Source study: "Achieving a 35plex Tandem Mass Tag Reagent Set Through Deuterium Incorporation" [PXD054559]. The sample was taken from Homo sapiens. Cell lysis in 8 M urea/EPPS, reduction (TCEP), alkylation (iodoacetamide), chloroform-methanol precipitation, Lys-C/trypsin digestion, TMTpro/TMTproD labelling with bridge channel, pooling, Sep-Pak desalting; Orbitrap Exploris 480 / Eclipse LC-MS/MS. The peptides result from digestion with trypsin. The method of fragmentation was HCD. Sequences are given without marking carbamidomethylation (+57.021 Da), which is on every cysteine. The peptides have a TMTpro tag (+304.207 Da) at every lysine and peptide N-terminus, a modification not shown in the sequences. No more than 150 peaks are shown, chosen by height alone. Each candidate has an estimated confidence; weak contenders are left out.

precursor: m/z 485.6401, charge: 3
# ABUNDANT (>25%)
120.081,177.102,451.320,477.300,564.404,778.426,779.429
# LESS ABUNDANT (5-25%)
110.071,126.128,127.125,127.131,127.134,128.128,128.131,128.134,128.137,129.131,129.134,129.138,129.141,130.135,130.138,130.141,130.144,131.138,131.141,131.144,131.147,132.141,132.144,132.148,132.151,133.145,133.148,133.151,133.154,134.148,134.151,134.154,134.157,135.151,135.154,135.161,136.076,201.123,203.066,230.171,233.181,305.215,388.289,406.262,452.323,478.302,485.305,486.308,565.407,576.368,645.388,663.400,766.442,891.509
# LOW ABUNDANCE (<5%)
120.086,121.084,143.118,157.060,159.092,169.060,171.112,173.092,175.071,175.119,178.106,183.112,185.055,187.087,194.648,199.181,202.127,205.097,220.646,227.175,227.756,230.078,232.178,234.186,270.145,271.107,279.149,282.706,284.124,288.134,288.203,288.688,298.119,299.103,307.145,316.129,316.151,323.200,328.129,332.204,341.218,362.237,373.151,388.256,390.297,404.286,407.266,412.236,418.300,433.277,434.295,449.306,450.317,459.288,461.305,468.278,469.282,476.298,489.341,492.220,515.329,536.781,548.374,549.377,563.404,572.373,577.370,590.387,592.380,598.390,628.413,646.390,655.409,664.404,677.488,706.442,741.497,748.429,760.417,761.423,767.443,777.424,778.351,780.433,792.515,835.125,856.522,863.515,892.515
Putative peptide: TAVSDILK (99%)
Modifications: only the fixed ones
Elemental formula: C53[13C]14H117N11[15N]4O19
Explained intensity: 74%
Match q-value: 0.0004
Source protein: BRCA2-interacting transcriptional repressor EMSY (EMSY, Q7Z589)
Position in protein: 1144-1151
Peak labels: y1 = 451.320; y2 = 564.404; y2++ = 282.706; y3 = 677.488; y4 = 792.515; b1 = 406.262; b2 = 477.300; b3 = 576.368; b4 = 663.400; b5 = 778.426; b6 = 891.509; y1-NH3 = 434.295; b2-H2O = 459.288; b4-H2O = 645.388; b5-H2O = 760.417; a2 = 449.306; a3 = 548.374; a6 = 863.515; internal AV-CO = 143.118; internal AV = 171.112; internal SD-CO = 175.071; internal SD-H2O = 185.055; internal IL-CO = 199.181; internal SD = 203.066; internal IL = 227.175; internal SDI = 316.151; tag ion = 305.215; tag reporter = 126.128; tag reporter = 127.125; tag reporter = 127.131; tag reporter = 127.134; tag reporter = 128.128; tag reporter = 128.131; tag reporter = 128.134; tag reporter = 128.137; tag reporter = 129.131; tag reporter = 129.134; tag reporter = 129.138; tag reporter = 129.141; tag reporter = 130.135; tag reporter = 130.138; tag reporter = 130.141; tag reporter = 130.144; tag reporter = 131.138; tag reporter = 131.141; tag reporter = 131.144; tag reporter = 131.147; tag reporter = 132.141; tag reporter = 132.144; tag reporter = 132.148; tag reporter = 132.151; tag reporter = 133.145; tag reporter = 133.148; tag reporter = 133.151; tag reporter = 133.154; tag reporter = 134.148; tag reporter = 134.151; tag reporter = 134.154; tag reporter = 134.157; tag reporter = 135.151; tag reporter = 135.154; tag reporter = 135.161; b1 isotope = 407.266; y1 isotope = 452.323; b2 isotope = 478.302; a3 isotope = 549.377; y2 isotope = 565.407; b3 isotope = 577.370; b4-H2O isotope = 646.390; b4 isotope = 664.404; b5-H2O isotope = 761.423; b5 isotope = 779.429; b5 2nd isotope = 780.433; b6 isotope = 892.515